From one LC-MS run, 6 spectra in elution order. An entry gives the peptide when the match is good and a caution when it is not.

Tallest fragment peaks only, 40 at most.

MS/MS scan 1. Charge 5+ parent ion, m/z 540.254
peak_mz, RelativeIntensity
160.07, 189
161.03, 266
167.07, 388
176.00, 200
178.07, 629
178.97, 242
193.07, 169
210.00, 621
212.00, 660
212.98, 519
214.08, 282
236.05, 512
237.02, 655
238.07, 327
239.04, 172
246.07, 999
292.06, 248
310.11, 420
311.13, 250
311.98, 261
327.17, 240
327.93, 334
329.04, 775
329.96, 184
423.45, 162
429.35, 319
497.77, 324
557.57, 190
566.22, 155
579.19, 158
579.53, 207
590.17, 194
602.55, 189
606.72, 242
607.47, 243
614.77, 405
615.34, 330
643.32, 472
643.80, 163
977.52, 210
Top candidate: C(cam)IC(cam)RPGFAPSH(cam)EPHHC(cam)TPARPR (confidence 15%); or C(cam)IC(cam)RPGFAPSHEPH(cam)HC(cam)TPARPR (confidence 10%); or C(cam)IC(cam)RPGFAPSHE(cam)PHHC(cam)TPARPR (confidence 5%); or (cam)-C(cam)IC(cam)RPGFAPSHEPHHC(cam)TPARPR (confidence 5%)
The peaks do not settle the modification site.
Fragment ions for the first candidate: 429.35 y_7 2+, 497.77 y_8 2+, 566.22 y_9 2+, 590.17 b_4, 246.07 a_2, 579.53 y_14 3+ or y_5-NH3, 614.77 y_10 2+ or b_15 3+, 977.52 y_16 2+ or y_8-NH3

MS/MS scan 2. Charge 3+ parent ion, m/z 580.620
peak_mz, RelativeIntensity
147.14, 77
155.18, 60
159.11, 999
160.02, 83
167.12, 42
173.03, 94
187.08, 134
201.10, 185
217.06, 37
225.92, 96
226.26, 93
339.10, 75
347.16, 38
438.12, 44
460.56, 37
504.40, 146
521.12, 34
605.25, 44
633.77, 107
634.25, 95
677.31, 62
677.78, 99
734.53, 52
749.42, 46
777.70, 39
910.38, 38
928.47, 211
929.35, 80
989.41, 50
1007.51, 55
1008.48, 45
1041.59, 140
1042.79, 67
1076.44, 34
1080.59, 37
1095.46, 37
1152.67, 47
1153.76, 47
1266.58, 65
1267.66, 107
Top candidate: no confident match

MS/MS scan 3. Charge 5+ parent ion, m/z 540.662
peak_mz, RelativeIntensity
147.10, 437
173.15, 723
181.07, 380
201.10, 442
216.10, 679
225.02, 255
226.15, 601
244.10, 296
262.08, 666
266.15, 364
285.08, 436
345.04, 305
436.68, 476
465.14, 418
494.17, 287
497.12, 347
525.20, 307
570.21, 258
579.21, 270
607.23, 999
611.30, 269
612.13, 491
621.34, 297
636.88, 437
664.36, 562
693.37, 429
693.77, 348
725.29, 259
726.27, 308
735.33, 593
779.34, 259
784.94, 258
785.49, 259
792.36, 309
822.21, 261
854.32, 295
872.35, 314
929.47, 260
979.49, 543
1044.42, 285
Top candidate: LSQEFHSLEDKLDLD(cam)HKSEEDK (confidence 25%); or LSQEFHSLEDKLDLDH(cam)KSEEDK (confidence 20%); or LSQEFHSLEDKLDLDHKSEE(cam)DK (confidence 10%); or LSQEFHSLEDKLDLDHKSE(cam)EDK (confidence 10%)
The peaks do not settle the modification site.
Fragment ions for the first candidate: 147.10 y_1, 262.08 y_2, 607.23 y_5, 735.33 y_6, 872.35 y_7, 436.68 y_7 2+, 1044.42 y_8, 579.21 y_9 2+, 636.88 y_10 2+, 693.37 y_11 2+, 979.49 y_16 2+, 201.10 b_2, 244.10 y_2-H2O, 854.32 y_7-H2O, 725.29 b_6-NH3, 173.15 a_2

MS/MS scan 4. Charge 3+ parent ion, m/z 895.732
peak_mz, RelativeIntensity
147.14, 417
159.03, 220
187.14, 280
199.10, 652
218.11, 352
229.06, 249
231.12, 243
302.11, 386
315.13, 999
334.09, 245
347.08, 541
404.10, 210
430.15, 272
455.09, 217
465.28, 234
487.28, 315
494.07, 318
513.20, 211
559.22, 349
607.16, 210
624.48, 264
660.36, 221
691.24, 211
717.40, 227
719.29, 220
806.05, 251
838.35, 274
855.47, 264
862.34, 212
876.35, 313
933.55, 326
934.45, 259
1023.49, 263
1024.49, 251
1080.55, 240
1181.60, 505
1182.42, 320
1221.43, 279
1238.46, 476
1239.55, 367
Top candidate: LLNNWDVC(cam)ADM(ox)VGTFTD(cam)TEDPAK (confidence 45%); or LLNNWDVC(cam)AD(cam)M(ox)VGTFTDTEDPAK (confidence 10%); or LLNNWDVC(cam)ADM(ox)VGTFTDTED(cam)PAK (confidence 10%); or LLNNWDVC(cam)ADM(ox)VGTFTDTE(cam)DPAK (confidence 5%)
The peaks do not settle the modification site.
Fragment ions for the first candidate: 147.14 y_1, 218.11 y_2, 315.13 y_3, 430.15 y_4, 559.22 y_5, 660.36 y_6, 933.55 y_8, 1080.55 y_9, 1181.60 y_10, 1238.46 y_11, 455.09 b_4, 855.47 b_7, 838.35 b_7-NH3, 199.10 a_2, 159.03 W immonium, 1182.42 y_10 13C, 1239.55 y_11 13C

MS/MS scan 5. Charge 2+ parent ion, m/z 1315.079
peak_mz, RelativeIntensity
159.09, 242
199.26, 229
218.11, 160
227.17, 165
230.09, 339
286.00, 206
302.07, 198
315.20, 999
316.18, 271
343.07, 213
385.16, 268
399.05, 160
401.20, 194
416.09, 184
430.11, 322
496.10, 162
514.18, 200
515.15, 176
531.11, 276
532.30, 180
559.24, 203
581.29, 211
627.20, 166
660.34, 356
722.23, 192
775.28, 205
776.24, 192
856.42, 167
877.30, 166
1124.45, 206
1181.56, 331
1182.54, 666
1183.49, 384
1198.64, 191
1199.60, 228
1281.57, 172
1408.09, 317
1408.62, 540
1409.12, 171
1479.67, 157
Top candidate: LLN(deam)NWDVC(cam)ADM(ox)VGTFTDTEDPAK (confidence 40%); or LLNN(deam)WDVC(cam)ADM(ox)VGTFTDTEDPAK (confidence 35%)
The peaks do not settle the modification site.
Fragment ions for the first candidate: 218.11 y_2, 315.20 y_3, 430.11 y_4, 559.24 y_5, 660.34 y_6, 775.28 y_7, 1124.45 y_10, 1181.56 y_11, 227.17 b_2, 856.42 b_7, 199.26 a_2, 159.09 W immonium

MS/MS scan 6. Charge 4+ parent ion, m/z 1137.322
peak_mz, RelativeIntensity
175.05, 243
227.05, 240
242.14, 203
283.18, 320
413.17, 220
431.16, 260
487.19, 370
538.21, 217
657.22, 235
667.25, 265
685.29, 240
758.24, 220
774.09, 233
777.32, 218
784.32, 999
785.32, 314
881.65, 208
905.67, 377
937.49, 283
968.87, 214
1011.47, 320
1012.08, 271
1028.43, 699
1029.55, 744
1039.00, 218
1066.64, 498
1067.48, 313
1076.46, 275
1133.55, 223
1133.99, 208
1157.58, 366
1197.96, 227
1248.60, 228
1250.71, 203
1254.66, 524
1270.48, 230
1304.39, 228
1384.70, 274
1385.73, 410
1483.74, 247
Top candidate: LHTDAFVPGQPFELQFLVLENEYQVFVN(deam)NKPIC(cam)QFAHR (confidence 25%); or LHTDAFVPGQPFELQFLVLENEYQ(deam)VFVNNKPIC(cam)QFAHR (confidence 20%); or LHTDAFVPGQPFELQFLVLEN(deam)EYQVFVNNKPIC(cam)QFAHR (confidence 10%); or LHTDAFVPGQPFELQFLVLENEYQVFVNN(deam)KPIC(cam)QFAHR (confidence 10%)
The peaks do not settle the modification site.
Fragment ions for the first candidate: 175.05 y_1, 1028.43 y_8, 1270.48 y_10, 1385.73 y_11, 538.21 b_5, 685.29 b_6, 784.32 b_7, 1066.64 b_10, 777.32 b_14 2+, 667.25 b_6-H2O, 657.22 a_6, 1011.47 y_16 2+ or y_8-NH3, 785.32 b_7 13C, 1067.48 b_10 13C

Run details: The digestion used trypsin. The method of fragmentation was HCD. Fragment masses are of low resolution, good to about 0.5 m/z.